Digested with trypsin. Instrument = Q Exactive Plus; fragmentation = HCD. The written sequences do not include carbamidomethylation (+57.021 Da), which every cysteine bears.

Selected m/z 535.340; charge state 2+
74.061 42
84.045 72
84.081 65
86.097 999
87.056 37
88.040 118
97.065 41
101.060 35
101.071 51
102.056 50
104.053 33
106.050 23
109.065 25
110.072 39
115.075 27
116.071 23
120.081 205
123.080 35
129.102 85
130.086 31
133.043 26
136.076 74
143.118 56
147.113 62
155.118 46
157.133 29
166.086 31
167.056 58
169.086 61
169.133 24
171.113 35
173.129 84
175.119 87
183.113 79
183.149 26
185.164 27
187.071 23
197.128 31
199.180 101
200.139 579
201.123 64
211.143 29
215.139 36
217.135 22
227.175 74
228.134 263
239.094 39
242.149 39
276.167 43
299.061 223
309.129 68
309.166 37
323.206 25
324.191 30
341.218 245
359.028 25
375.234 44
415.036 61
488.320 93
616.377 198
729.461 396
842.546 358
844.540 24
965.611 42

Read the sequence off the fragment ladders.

Given a precursor m/z of 535.340 and a charge of 2+, the neutral mass equals 1068.665 Da.

We read the y series from the C-terminus, starting from water plus a proton (19.018):
y1 175.119: +156.101 = R
y2 276.167: +101.048 = T
y3 375.234: +99.067 = V
y4 488.320: +113.086 = L/I
y5 616.377: +128.057 = Q
y6 729.461: +113.084 = L/I
y7 842.546: +113.085 = L/I
Difference between MH+ and the last y ion: 227.13 = a gap that fits A + R, or L/I + N, or Q + V (order open)

Starting from a proton (1.007), the b series reads from the N-terminus:
b2 228.134: +227.127 = a gap that fits A + R, or L/I + N, or Q + V (order open)
b3 341.218: +113.084 = L/I

From these steps alone: (227.127 Da)LLQLVTR. Each L may be isoleucine.

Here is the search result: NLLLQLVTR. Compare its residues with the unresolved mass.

227.127: NL, 227.127 by calculation
Total: 1068.666 Da calculated, 1068.665 Da from the precursor.

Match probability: 99%
Fragment annotation: {"immonium L/I": 86.097, "a2": 200.139, "y6": 729.461, "y7": 842.546, "b2": 228.134, "b3": 341.218, "y5": 616.377, "int LL-CO": 199.180, "y4": 488.320, "y1": 175.119, "int VT-CO": 173.129, "int VT-H2O": 183.113, "int LL": 227.175, "immonium Q-NH3": 84.045, "int VT": 201.123, "immonium Q": 101.071, "y3": 375.234, "y2": 276.167, "immonium T": 74.061, "int LQ": 242.149, "a1": 87.056, "b3-NH3": 324.191, "b3-H2O": 323.206}